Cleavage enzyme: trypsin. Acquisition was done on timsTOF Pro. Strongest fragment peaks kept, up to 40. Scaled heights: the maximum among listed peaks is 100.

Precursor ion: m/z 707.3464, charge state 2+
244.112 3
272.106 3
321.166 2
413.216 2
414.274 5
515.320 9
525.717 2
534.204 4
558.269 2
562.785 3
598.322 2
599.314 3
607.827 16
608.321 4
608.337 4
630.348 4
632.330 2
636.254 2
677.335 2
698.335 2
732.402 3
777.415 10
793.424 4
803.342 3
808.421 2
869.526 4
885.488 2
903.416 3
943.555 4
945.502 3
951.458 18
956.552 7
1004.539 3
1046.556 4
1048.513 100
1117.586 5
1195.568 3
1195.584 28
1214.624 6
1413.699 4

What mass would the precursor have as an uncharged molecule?
Result 1412.678 Da; calc: (m/z − 1.00728) × 2.

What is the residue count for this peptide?
Peptide length = 12 residues.

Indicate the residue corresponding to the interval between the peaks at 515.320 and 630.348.
The step is 115.028; aspartate (D) has residue mass 115.027 and matches it.

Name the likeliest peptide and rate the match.
AFFPC[Propionamide]FDTPAVK (confident, 99%)

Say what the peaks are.
y9	1048.513
y10	1195.584
y8	951.458
y7	777.415
y5	515.320
y4	414.274
y6	630.348
internal PC[Propionamide]FD	534.204
precursor	1413.699
internal PC[Propionamide]	272.106
internal PC[Propionamide]-CO	244.112